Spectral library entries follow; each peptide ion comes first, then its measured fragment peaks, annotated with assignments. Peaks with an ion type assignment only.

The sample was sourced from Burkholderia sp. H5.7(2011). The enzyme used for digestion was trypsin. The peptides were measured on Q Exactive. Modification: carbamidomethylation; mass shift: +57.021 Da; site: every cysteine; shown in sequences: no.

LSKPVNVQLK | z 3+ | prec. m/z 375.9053
x = 797.488 rel_int = 330 assignment = y7, x = 700.437 rel_int = 58 assignment = y6, x = 651.379 rel_int = 32 assignment = int(PVNVQL), x = 601.367 rel_int = 96 assignment = y5,
x = 538.298 rel_int = 43 assignment = int(PVNVQ), x = 487.323 rel_int = 32 assignment = y4, x = 410.239 rel_int = 30 assignment = int(PVNV), x = 399.247 rel_int = 136 assignment = y7^2,
x = 388.254 rel_int = 36 assignment = y3, x = 371.230 rel_int = 30 assignment = y3-NH3, x = 370.243 rel_int = 31 assignment = y3-H2O, x = 311.171 rel_int = 45 assignment = int(PVN),
x = 260.197 rel_int = 43 assignment = y2, x = 201.123 rel_int = 58 assignment = b2, x = 173.128 rel_int = 201 assignment = a2, x = 147.113 rel_int = 242 assignment = y1,
x = 130.086 rel_int = 127 assignment = y1-NH3, x = 129.102 rel_int = 826 assignment = y1-H2O, x = 101.071 rel_int = 38 assignment = imm. Q, x = 86.097 rel_int = 999 assignment = imm. L/I,
x = 84.081 rel_int = 296 assignment = imm. K-NH3, x = 84.045 rel_int = 67 assignment = imm. Q-NH3
ID confidence: 99%

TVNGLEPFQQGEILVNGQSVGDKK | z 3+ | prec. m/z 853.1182
x = 1444.786 rel_int = 578 assignment = y14+i, x = 1443.781 rel_int = 369 assignment = y14, x = 1258.728 rel_int = 294 assignment = y12+i, x = 1257.733 rel_int = 268 assignment = y12,
x = 1145.639 rel_int = 719 assignment = y11+i, x = 1144.633 rel_int = 620 assignment = y11, x = 1032.551 rel_int = 712 assignment = y10+i, x = 1031.556 rel_int = 571 assignment = y10,
x = 1014.528 rel_int = 160 assignment = y10-NH3, x = 1013.539 rel_int = 175 assignment = y10-H2O, x = 972.521 rel_int = 778 assignment = y18^2, x = 932.479 rel_int = 999 assignment = y9,
x = 915.464 rel_int = 253 assignment = y9-NH3, x = 914.473 rel_int = 262 assignment = y9-H2O, x = 842.443 rel_int = 285 assignment = y16-NH3^2+i, x = 841.943 rel_int = 223 assignment = y16-NH3^2,
x = 818.441 rel_int = 387 assignment = y8, x = 633.358 rel_int = 384 assignment = y6, x = 596.309 rel_int = 204 assignment = b6-H2O, x = 546.325 rel_int = 202 assignment = y5,
x = 501.244 rel_int = 328 assignment = int(PFQQ), x = 468.252 rel_int = 151 assignment = b5-NH3, x = 467.261 rel_int = 270 assignment = b5-H2O, x = 447.257 rel_int = 479 assignment = y4,
x = 414.197 rel_int = 339 assignment = int(NGLE), x = 373.188 rel_int = 765 assignment = int(PFQ), x = 372.188 rel_int = 357 assignment = b4, x = 354.178 rel_int = 173 assignment = b4-H2O,
x = 315.168 rel_int = 259 assignment = b3, x = 285.156 rel_int = 986 assignment = int(NGL), x = 276.134 rel_int = 190 assignment = int(FQ), x = 275.208 rel_int = 686 assignment = y2,
x = 245.128 rel_int = 182 assignment = int(PF), x = 217.134 rel_int = 175 assignment = int(PF-CO), x = 201.124 rel_int = 956 assignment = b2
ID confidence: 99%

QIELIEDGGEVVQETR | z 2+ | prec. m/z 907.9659
x = 1556.759 rel_int = 118 assignment = y14-NH3, x = 1444.736 rel_int = 125 assignment = y13, x = 1331.650 rel_int = 345 assignment = y12, x = 1218.564 rel_int = 980 assignment = y11,
x = 1200.542 rel_int = 123 assignment = y11-H2O, x = 1089.520 rel_int = 594 assignment = y10, x = 975.495 rel_int = 999 assignment = y9+i, x = 974.493 rel_int = 844 assignment = y9,
x = 731.407 rel_int = 214 assignment = y6, x = 632.336 rel_int = 290 assignment = y5, x = 579.347 rel_int = 97 assignment = b5-H2O, x = 533.270 rel_int = 385 assignment = y4,
x = 484.278 rel_int = 488 assignment = b4, x = 467.254 rel_int = 560 assignment = b4-NH3, x = 466.268 rel_int = 405 assignment = b4-H2O, x = 405.211 rel_int = 175 assignment = y3,
x = 371.193 rel_int = 763 assignment = b3, x = 356.216 rel_int = 115 assignment = int(IEL), x = 354.166 rel_int = 702 assignment = b3-NH3, x = 353.183 rel_int = 413 assignment = b3-H2O,
x = 276.167 rel_int = 342 assignment = y2, x = 242.150 rel_int = 521 assignment = b2, x = 225.123 rel_int = 318 assignment = b2-NH3, x = 224.140 rel_int = 215 assignment = b2-H2O,
x = 214.155 rel_int = 995 assignment = a2, x = 175.119 rel_int = 247 assignment = y1
ID confidence: 99%

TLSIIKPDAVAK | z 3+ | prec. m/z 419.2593
x = 841.513 rel_int = 70 assignment = y8, x = 728.430 rel_int = 78 assignment = y7, x = 600.334 rel_int = 282 assignment = y6, x = 582.322 rel_int = 33 assignment = y6-H2O,
x = 521.317 rel_int = 48 assignment = y10^2, x = 503.279 rel_int = 12 assignment = y5, x = 454.231 rel_int = 40 assignment = int(PDAVA), x = 412.217 rel_int = 19 assignment = int(KPDA),
x = 388.255 rel_int = 65 assignment = y4, x = 383.193 rel_int = 64 assignment = int(PDAV), x = 317.219 rel_int = 12 assignment = y3, x = 314.206 rel_int = 12 assignment = int(LSI),
x = 296.196 rel_int = 18 assignment = int(LSI-H2O), x = 284.157 rel_int = 12 assignment = b3-H2O, x = 284.123 rel_int = 70 assignment = int(PDA), x = 242.186 rel_int = 69 assignment = int(IK),
x = 218.150 rel_int = 109 assignment = y2, x = 215.139 rel_int = 149 assignment = b2, x = 213.087 rel_int = 22 assignment = int(PD), x = 201.123 rel_int = 176 assignment = y2-NH3,
x = 200.139 rel_int = 30 assignment = y2-H2O, x = 197.127 rel_int = 35 assignment = b2-H2O, x = 187.144 rel_int = 999 assignment = a2, x = 171.112 rel_int = 10 assignment = int(AV),
x = 147.113 rel_int = 113 assignment = y1, x = 143.117 rel_int = 79 assignment = int(AV-CO), x = 130.086 rel_int = 72 assignment = y1-NH3, x = 129.102 rel_int = 495 assignment = y1-H2O
ID confidence: 99%